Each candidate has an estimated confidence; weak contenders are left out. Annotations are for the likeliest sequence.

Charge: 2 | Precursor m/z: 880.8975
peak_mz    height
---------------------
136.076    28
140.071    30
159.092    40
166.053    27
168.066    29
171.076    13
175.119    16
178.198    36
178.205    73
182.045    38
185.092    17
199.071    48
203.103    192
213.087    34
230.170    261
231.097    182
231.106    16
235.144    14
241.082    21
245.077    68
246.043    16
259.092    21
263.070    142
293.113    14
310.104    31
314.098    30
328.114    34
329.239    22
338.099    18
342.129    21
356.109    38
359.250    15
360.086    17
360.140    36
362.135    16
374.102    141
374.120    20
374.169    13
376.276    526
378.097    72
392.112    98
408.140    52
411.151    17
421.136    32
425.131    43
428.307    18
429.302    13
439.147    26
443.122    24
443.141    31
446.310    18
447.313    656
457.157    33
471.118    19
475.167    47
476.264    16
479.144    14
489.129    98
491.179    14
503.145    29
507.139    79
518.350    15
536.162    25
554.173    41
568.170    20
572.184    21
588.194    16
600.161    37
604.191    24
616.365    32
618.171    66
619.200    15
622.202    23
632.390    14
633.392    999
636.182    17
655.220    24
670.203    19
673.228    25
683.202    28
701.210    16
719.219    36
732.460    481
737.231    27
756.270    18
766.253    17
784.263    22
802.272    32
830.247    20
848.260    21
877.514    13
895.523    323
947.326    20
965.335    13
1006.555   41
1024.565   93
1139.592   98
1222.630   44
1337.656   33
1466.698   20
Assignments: y1 at 376.276, y2 at 447.313, y3 at 633.392, y4 at 732.460, y5 at 895.523, y6 at 1024.565, y7 at 1139.592, b2 at 231.097, b3 at 360.140, b4 at 475.167, b5 at 622.202, b6 at 737.231, y1-NH3 at 359.250, y2-H2O at 429.302, y3-NH3 at 616.365, y6-H2O at 1006.555, y8-CH4SO at 1222.630, y9-CH4SO at 1337.656, y10-CH4SO at 1466.698, b2-H2O at 213.087, b3-H2O at 342.129, b4-H2O at 457.157, b5-H2O at 604.191, b6-CH4SO at 673.228, b6-H2O at 719.219, b7-CH4SO at 802.272, b7-H2O at 848.260, b8-CH4SO at 965.335, a2 at 203.103, internal EE-H2O at 241.082, internal ED at 245.077, internal EE at 259.092, internal DM(+15.99) at 263.070, internal EY at 293.113, internal EED-H2O at 356.109, internal EDM(+15.99)-H2O at 374.102, internal EED at 374.120, internal DM(+15.99)D at 378.097, internal EDM(+15.99) at 392.112, internal DEY at 408.140, internal EDM(+15.99)D at 507.139, immonium Y at 136.076, immonium W at 159.092, tag ion at 230.170
Matches:
#1 TEEDM(+15.99)DEYVWAK(+229.16) - very strong, 99%
Precursor mass error: -0.5 ppm | Protein: Small ribosomal subunit protein mS35 (Mrps35, Q8BJZ4) | Position in protein: 241-252 | Taxon: Mus musculus | Measured neutral mass: 1759.780 Da | Residues the ladder does not order: T1-E2

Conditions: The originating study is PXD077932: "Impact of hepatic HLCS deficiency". Organism(s): Mus musculus. Sample conditions: run type: fraction series; material: liver; genotype: Hlcs floxed; time: 24 h fasted; tmt mix: eGFP-injected control and iCre-injected Hlcs liver knockout; fraction: 6. Digestion enzyme: trypsin. Instrument used: Orbitrap Fusion Lumos. Fragmentation used: HCD.